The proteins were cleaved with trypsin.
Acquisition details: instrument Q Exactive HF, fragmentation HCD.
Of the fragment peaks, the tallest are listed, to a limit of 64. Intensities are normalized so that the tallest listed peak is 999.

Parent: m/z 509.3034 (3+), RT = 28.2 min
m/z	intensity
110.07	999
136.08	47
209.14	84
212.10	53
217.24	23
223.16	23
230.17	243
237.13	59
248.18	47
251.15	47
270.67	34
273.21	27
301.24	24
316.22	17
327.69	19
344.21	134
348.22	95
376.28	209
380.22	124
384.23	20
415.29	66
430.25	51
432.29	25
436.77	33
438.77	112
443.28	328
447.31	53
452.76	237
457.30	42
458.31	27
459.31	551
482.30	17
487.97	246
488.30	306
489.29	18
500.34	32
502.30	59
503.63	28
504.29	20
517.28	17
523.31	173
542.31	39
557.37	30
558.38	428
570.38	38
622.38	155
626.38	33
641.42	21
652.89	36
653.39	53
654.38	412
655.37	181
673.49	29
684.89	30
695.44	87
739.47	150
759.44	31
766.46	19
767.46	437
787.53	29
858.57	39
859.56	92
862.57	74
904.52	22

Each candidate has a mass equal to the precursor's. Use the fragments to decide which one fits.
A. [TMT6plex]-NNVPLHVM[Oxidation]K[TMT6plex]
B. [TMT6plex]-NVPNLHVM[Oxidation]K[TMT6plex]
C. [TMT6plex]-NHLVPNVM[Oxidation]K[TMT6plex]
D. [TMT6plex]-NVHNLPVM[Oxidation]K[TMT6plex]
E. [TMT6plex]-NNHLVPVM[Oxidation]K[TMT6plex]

Final answer: B, [TMT6plex]-NVPNLHVM[Oxidation]K[TMT6plex]. b and y ions that find a matching peak: 12 for A, 14 for B, 7 for C, 9 for D and 7 for E.

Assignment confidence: almost certain, 99%
Matched peaks:
ion	m/z
immonium H	110.07
y2-CH4SO+	459.31
b5+	767.46
y3-CH4SO+	558.38
b4+	654.38
b2+	443.28
parent-CH4SO+++ iso1	488.30
parent-CH4SO+++	487.97
tag ion	230.17
b6++	452.76
y1+	376.28
y2+	523.31
y3+	622.38
a5+	739.47
b1+	344.21
y4++	380.22
y4-CH4SO++	348.22
y4-CH4SO+	695.44
int HV-CO	209.14
a2+	415.29
b7++	502.30
int HV	237.13
int PN	212.10
int LH	251.15
y7++	542.31
a4+	626.38
y5++	436.77
y4+	759.44
parent-NH3+++	503.63
int LH-CO	223.16
b6+	904.52
a1+	316.22